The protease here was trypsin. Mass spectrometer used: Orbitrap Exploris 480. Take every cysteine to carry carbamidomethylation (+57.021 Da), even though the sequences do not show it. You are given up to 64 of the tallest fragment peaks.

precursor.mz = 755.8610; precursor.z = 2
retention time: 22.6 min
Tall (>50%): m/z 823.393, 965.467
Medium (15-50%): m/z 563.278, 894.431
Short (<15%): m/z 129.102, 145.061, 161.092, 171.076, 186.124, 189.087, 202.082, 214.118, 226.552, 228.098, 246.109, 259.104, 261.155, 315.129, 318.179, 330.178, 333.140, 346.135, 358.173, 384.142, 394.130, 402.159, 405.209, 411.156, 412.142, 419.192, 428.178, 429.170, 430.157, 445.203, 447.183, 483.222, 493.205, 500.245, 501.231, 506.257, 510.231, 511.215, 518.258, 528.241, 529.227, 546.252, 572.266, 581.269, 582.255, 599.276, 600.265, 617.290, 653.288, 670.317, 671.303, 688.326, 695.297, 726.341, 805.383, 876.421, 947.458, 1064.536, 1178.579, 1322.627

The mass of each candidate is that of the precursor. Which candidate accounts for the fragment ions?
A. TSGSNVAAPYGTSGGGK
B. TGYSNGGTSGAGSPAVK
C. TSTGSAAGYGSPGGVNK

Chosen: A (TSGSNVAAPYGTSGGGK). Counting the matched b and y ions gives 19 for A, 0 for B and 3 for C.

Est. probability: 99%
Ions assigned: [(129.10, "y1-H2O"), (145.06, "int. SG"), (161.09, "a2"), (171.08, "b2-H2O"), (186.12, "y2-H2O"), (189.09, "b2"), (202.08, "int. SN"), (214.12, "int. NV"), (228.10, "b3-H2O"), (246.11, "b3"), (259.10, "int. GSN"), (261.16, "y3"), (315.13, "b4-H2O"), (318.18, "y4"), (333.14, "b4"), (346.14, "int. SGSN"), (358.17, "int. GSNV"), (405.21, "y5"), (419.19, "int. PYGT"), (429.17, "b5-H2O"), (430.16, "b5-NH3"), (447.18, "b5"), (506.26, "y6"), (518.26, "a6"), (528.24, "b6-H2O"), (529.23, "b6-NH3"), (546.25, "b6"), (563.28, "y7"), (599.28, "b7-H2O"), (600.27, "b7-NH3"), (617.29, "b7"), (670.32, "b8-H2O"), (671.30, "b8-NH3"), (688.33, "b8"), (726.34, "y8"), (805.38, "y9-H2O"), (823.39, "y9"), (876.42, "y10-H2O"), (894.43, "y10"), (947.46, "y11-H2O"), (965.47, "y11"), (1064.54, "y12"), (1178.58, "y13"), (1322.63, "y15")]